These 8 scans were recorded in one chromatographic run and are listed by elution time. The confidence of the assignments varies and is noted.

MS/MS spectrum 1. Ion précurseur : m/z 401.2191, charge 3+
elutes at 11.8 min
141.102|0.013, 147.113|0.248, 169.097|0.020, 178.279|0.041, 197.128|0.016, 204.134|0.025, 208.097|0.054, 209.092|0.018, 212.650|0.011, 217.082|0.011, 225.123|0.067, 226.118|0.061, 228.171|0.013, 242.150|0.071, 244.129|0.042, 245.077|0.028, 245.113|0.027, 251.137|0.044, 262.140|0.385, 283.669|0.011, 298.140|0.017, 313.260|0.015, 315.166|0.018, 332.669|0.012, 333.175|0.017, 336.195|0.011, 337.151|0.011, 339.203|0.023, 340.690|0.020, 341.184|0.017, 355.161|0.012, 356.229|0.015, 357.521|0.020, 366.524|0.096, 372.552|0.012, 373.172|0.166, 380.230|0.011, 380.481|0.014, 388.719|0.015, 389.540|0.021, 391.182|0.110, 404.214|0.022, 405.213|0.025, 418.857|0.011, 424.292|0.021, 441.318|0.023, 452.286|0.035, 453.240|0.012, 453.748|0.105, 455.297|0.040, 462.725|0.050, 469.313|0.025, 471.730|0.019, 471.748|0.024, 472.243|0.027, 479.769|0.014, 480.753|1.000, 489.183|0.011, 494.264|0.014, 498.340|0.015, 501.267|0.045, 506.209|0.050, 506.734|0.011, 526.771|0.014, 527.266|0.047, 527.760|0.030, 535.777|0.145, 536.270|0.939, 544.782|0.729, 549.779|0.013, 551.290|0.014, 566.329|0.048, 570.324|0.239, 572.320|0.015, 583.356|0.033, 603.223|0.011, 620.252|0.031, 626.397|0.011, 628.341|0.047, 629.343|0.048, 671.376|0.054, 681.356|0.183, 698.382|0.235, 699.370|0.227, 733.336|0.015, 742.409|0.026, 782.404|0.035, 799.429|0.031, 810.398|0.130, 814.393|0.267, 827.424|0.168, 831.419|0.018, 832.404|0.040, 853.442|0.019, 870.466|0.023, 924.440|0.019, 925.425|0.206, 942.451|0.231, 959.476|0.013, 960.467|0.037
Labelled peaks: no assignments
Best match: unidentified
Observed mass: 1200.635 Da

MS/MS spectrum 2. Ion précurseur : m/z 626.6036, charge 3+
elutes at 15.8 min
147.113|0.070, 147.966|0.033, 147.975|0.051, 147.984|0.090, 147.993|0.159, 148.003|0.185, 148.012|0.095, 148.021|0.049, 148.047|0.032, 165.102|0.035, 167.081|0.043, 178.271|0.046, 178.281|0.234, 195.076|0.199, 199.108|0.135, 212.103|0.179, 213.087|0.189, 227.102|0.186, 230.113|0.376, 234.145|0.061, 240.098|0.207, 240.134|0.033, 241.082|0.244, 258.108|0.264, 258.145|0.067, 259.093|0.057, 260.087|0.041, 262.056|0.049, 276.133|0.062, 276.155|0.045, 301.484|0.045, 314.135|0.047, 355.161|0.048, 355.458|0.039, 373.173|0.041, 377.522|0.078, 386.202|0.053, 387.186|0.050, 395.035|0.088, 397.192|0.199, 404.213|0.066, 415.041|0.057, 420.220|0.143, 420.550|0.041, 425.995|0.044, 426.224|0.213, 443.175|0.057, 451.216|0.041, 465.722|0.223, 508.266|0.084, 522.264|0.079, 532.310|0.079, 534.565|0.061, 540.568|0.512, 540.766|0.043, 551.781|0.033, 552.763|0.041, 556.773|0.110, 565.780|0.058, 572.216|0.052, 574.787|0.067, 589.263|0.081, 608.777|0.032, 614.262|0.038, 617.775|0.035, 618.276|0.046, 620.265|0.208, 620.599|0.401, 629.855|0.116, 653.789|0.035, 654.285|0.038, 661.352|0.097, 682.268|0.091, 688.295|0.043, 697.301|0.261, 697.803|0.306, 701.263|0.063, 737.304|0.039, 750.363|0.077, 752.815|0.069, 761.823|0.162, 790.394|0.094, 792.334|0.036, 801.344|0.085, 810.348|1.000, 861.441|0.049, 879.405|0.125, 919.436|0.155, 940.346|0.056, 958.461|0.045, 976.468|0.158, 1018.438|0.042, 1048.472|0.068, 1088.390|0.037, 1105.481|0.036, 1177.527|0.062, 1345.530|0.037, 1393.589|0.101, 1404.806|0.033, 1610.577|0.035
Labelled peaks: no assignments
Best match: unidentified
Observed mass: 1876.789 Da

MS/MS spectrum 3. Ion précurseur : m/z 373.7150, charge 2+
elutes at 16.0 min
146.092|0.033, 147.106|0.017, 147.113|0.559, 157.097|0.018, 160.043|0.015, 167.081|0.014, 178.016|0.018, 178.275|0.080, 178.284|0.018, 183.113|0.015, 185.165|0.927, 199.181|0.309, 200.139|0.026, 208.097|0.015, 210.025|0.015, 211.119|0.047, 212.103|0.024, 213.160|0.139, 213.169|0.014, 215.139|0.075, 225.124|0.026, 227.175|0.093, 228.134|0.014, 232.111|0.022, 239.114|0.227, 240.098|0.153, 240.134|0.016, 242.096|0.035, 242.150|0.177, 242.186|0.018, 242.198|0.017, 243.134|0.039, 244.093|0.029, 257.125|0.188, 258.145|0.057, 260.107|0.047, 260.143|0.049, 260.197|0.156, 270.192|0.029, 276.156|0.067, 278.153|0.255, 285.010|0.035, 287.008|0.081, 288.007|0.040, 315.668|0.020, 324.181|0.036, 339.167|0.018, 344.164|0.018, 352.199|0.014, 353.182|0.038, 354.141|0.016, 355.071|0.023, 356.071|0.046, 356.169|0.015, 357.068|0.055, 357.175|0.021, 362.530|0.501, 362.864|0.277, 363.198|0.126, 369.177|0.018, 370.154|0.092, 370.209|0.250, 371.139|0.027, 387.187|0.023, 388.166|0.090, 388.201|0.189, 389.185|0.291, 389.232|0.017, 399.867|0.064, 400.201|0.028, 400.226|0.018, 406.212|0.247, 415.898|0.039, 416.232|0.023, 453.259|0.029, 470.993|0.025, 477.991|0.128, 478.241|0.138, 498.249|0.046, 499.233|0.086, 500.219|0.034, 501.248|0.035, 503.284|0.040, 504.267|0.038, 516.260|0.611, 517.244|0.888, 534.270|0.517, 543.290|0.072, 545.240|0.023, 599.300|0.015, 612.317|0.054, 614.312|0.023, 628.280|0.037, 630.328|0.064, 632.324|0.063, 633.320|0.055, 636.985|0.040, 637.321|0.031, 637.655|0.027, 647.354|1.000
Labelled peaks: 147.113 is y1 | 157.097 is b2 | 200.139 is a3 | 228.134 is b3 | 242.186 is y2-H2O | 260.197 is y2 | 315.668 is y6-NH3²⁺ | 324.181 is y6²⁺ | 370.154 is b4-H2O | 388.166 is b4 | 630.328 is y6-NH3 | 647.354 is y6
Best match: VGAC[+57.0215]VLK (60%); another sequence or form (40%)
Observed mass: 745.415 Da

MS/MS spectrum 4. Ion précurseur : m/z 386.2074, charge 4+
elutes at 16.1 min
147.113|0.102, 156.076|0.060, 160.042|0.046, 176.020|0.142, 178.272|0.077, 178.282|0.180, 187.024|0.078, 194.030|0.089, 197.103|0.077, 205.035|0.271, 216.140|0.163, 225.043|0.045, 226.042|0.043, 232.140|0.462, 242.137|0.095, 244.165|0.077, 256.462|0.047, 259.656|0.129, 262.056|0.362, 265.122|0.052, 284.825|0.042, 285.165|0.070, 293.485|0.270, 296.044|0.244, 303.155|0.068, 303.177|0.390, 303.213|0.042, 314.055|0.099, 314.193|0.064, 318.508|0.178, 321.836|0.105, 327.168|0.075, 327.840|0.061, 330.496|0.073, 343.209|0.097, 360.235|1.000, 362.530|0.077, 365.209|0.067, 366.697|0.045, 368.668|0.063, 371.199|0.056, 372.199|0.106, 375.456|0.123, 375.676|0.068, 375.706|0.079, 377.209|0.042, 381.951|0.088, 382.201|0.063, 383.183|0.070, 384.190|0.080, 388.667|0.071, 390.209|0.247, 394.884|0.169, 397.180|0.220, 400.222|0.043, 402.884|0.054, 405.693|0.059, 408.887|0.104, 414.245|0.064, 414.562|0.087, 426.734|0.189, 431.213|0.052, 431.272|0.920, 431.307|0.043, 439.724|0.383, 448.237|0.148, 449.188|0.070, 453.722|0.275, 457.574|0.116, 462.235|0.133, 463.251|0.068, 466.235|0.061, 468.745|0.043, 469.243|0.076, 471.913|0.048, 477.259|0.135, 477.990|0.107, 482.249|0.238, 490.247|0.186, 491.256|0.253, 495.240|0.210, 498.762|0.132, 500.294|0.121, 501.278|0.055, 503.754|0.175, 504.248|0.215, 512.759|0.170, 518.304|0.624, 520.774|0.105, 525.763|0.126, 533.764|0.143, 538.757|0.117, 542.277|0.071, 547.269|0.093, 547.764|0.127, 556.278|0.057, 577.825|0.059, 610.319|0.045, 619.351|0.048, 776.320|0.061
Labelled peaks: no assignments
Best match: unidentified
Observed mass: 1540.800 Da

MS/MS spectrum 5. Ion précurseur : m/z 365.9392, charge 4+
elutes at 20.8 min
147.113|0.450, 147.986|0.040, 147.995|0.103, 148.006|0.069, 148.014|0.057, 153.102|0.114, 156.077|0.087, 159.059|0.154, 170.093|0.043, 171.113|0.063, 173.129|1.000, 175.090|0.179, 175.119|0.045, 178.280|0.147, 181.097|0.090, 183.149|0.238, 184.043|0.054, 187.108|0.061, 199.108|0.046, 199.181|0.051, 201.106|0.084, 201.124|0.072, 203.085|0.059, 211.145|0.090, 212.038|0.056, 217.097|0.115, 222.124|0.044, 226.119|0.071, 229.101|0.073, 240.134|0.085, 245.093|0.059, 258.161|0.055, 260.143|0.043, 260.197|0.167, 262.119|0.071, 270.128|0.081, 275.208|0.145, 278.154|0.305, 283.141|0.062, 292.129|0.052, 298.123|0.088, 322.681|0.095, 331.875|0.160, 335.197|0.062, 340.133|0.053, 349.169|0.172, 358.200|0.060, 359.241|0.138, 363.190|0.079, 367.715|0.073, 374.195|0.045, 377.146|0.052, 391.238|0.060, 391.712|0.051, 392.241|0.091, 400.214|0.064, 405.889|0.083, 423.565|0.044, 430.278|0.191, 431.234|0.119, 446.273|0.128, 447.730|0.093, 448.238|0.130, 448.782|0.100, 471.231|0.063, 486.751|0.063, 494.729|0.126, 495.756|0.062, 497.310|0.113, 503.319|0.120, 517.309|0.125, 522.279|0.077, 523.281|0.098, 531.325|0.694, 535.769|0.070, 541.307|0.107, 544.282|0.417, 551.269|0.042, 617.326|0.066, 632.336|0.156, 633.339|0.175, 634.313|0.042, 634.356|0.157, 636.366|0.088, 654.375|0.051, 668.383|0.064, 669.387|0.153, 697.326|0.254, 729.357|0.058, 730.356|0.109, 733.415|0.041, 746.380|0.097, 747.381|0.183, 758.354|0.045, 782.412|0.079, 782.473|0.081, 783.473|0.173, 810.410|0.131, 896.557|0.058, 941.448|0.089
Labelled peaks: 147.113 is y1 | 260.143 is y2-H2O | 278.154 is y2 | 292.129 is b5-NH3²⁺ | 358.200 is y6-NH3²⁺ | 363.190 is y9³⁺ | 391.238 is y3 | 405.889 is y10³⁺ | 431.234 is y7²⁺ | 486.751 is y8-H2O²⁺ | 495.756 is y8²⁺ | 535.769 is y9-NH3²⁺ | 544.282 is y9²⁺
Best match: NMKPEERANIMK (95%)
Mods: none
Monoisotopic mass: 1459.7276 Da
Backbone bonds with an ion: 7 of 11
Observed mass: 1459.728 Da
Probable co-eluting peptide: SLFNDAGNKK, 3+, precursor 365.19. Ions: 201.124 is b2 | 275.208 is y2 | 446.273 is y4 | 517.309 is y5 | 632.336 is y6 | 746.380 is y7

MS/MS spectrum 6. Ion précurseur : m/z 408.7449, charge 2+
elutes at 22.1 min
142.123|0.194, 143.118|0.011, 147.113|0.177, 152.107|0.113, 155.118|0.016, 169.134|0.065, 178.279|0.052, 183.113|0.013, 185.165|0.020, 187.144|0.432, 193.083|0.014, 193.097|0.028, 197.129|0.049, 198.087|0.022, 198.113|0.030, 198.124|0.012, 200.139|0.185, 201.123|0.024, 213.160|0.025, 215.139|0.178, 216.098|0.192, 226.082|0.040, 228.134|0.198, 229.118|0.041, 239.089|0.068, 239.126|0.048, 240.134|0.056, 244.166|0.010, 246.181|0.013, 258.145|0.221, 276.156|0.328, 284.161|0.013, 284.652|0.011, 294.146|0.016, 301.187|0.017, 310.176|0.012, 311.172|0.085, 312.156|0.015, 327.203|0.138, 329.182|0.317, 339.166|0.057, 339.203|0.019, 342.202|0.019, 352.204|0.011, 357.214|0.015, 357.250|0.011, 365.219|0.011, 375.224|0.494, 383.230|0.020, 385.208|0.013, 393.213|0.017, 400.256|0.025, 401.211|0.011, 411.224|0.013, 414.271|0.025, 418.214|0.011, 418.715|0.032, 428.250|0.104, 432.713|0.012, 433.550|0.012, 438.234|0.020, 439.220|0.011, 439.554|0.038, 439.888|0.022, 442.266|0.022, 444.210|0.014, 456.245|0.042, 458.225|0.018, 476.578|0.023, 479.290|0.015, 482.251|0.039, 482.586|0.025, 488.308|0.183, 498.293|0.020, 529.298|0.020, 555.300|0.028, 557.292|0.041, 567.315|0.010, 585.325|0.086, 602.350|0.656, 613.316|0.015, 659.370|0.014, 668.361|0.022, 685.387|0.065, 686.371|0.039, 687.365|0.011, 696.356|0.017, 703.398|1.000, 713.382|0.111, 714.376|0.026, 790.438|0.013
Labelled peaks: 147.113 is y1 | 185.165 is internal IV-CO | 187.144 is a2 | 197.129 is b2-H2O | 198.087 is internal TN-H2O | 200.139 is internal NI-CO | 201.123 is internal VE-CO | 213.160 is internal IV | 215.139 is b2 | 216.098 is internal TN | 228.134 is internal NI | 229.118 is internal VE | 258.145 is y2-H2O | 276.156 is y2 | 301.187 is a3 | 311.172 is b3-H2O | 312.156 is b3-NH3 | 327.203 is internal NIV | 329.182 is b3 | 342.202 is internal IVE | 352.204 is y6²⁺ | 357.214 is y3-H2O | 375.224 is y3 | 414.271 is a4 | 428.250 is internal TNIV | 442.266 is b4 | 456.245 is internal NIVE | 488.308 is y4 | 585.325 is y5-NH3 | 602.350 is y5 | 685.387 is y6-H2O | 686.371 is y6-NH3 | 703.398 is y6
Best match: LTNIVEK (95%)
Mods: none
Monoisotopic mass: 815.4753 Da
Backbone bonds with an ion: 6 of 6
Observed mass: 815.475 Da

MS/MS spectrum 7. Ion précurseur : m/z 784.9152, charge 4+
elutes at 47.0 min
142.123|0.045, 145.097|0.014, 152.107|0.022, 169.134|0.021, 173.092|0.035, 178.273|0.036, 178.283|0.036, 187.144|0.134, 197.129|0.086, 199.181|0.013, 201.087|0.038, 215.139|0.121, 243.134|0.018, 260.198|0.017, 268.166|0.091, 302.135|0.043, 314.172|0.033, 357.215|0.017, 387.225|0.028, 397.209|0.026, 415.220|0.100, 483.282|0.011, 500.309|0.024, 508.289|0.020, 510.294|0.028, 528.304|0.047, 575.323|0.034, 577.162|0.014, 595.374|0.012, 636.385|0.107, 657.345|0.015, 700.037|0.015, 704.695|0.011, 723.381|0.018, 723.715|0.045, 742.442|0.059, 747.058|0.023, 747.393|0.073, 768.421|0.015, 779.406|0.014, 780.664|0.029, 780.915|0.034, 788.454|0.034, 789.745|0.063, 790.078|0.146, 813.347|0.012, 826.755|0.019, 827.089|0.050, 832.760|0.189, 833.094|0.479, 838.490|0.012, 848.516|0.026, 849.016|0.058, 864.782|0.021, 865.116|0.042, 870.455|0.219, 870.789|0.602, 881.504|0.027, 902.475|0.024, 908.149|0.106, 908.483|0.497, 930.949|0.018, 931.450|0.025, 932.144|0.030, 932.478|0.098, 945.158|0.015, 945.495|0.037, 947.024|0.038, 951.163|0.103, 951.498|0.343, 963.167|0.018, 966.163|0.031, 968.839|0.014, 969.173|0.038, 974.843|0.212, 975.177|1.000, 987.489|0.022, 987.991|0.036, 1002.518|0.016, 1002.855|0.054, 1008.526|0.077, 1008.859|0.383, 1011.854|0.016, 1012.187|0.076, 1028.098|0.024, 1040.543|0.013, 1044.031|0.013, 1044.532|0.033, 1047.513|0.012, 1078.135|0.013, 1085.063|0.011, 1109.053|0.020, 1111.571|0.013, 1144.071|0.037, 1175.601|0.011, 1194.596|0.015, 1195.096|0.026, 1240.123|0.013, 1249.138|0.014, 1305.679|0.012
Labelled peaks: no assignments
Best match: no confident match
Observed mass: 3135.632 Da

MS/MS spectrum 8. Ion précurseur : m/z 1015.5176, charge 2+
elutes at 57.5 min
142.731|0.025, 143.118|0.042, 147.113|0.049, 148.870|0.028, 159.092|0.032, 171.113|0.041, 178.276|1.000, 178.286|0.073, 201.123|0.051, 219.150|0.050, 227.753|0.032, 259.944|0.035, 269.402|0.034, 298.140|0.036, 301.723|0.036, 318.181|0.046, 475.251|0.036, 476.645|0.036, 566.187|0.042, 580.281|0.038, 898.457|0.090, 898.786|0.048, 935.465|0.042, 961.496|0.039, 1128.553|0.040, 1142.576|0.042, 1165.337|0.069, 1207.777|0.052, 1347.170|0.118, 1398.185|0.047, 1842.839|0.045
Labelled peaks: no assignments
Best match: not identified
Observed mass: 2029.021 Da

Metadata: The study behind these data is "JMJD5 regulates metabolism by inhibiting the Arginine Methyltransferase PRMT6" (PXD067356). The study's record names Homo sapiens and Mus musculus. PAC digest on HILIC beads (KingFisher) with trypsin; nanoLC on 25 cm Aurora C18 column, 70 min gradient; Orbitrap Fusion Lumos, DIA mode (45 windows). The enzyme used for digestion was trypsin. The instrument in this experiment was Orbitrap Fusion Lumos; ions were fragmented by HCD.